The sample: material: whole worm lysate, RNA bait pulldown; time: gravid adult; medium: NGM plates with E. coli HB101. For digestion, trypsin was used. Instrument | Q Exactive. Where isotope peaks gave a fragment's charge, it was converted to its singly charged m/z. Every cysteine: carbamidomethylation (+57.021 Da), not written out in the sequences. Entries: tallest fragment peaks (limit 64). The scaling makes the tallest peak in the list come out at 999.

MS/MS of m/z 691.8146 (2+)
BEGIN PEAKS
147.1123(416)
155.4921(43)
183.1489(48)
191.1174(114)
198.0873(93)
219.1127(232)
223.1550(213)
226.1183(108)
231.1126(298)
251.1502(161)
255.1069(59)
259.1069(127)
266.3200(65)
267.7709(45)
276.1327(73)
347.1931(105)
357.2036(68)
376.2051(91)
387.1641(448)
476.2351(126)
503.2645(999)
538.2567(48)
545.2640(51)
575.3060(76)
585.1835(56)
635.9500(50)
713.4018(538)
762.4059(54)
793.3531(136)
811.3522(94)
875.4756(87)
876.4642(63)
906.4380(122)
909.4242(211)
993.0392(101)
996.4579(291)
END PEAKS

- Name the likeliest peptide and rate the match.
  1. [-17.0265]-QFQSGNYVEAEK: near certain

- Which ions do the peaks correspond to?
  147.1123	y1
347.1931	y3
476.2351	y4
575.3060	y5
909.4242	y8
996.4579	y9
259.1069	b2
387.1641	b3
231.1126	a2

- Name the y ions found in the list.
  y1, y3, y4, y5, y8 and y9.